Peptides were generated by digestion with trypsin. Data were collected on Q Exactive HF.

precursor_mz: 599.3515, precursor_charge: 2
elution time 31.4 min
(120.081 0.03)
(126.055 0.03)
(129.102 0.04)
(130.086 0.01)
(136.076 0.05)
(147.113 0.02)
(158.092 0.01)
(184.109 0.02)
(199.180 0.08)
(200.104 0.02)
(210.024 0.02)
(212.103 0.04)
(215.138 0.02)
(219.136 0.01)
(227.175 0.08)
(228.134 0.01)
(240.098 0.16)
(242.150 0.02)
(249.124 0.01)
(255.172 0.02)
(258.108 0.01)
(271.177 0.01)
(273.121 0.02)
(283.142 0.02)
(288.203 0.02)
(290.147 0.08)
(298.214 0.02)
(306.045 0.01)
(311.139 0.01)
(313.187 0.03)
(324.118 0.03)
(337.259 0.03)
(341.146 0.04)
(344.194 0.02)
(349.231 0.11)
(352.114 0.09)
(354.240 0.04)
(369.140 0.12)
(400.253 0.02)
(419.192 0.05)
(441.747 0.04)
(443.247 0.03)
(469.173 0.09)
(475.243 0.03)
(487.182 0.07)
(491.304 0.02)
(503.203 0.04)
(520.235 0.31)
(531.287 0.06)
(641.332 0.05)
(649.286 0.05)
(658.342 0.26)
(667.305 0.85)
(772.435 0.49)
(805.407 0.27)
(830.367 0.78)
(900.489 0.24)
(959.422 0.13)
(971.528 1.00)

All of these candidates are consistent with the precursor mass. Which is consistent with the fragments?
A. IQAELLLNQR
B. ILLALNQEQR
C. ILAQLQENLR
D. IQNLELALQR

Result: C, ILAQLQENLR.

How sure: 99%
Assigned peaks:
y1-NH3+ 158.092
a2+ 199.180
b2+ 227.175
y2-NH3+ 271.177
y2+ 288.203
b3+ 298.214
internal LAQ 313.187
y7-H2O++ 441.747
y4+ 531.287
y5-H2O+ 641.332
y6+ 772.435
y7+ 900.489
y8+ 971.528